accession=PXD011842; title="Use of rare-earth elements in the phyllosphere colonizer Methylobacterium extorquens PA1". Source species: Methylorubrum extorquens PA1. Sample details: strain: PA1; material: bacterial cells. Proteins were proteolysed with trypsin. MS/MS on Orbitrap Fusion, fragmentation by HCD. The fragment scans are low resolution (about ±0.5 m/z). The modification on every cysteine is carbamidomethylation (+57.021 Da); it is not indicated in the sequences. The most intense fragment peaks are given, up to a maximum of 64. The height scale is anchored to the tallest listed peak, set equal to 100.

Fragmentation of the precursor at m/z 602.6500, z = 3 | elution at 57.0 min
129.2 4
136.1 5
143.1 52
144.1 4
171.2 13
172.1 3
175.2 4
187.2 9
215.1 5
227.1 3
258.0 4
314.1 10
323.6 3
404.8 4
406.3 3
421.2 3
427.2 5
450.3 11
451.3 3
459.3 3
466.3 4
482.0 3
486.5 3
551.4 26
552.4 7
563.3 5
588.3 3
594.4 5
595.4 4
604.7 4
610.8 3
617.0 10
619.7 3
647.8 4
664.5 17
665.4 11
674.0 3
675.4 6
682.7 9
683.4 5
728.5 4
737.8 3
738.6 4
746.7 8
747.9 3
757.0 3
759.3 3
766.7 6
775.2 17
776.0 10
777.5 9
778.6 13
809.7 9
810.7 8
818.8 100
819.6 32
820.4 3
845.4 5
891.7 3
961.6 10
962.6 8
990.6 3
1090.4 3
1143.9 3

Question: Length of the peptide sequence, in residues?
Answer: 16 residues long.

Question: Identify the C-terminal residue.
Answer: The residue is arginine (R).

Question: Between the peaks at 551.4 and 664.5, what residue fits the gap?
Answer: Subtraction gives 113.1, which matches the residue mass of leucine or isoleucine (L/I) (113.1).

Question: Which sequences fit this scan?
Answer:
- GISGQMRDPSLLTFQR, almost certain, 99%

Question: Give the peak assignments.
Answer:
- 143.1: a2
- 171.2: b2
- 175.2: y1
- 450.3: y3
- 451.3: y3 iso1
- 551.4: y4
- 552.4: y4 iso1
- 617.0: y10²⁺
- 664.5: y5
- 682.7: y11²⁺
- 775.2: y13²⁺
- 777.5: y6
- 809.7: y14-H2O²⁺
- 818.8: y14²⁺
- 845.4: b8
- 961.6: y8

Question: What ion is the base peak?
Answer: It is y14²⁺ at m/z 818.8: the last 14 residues (SGQMRDPSLLTFQR), charge 2+.

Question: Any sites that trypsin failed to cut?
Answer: Missed cleavage count: 1; located after R7.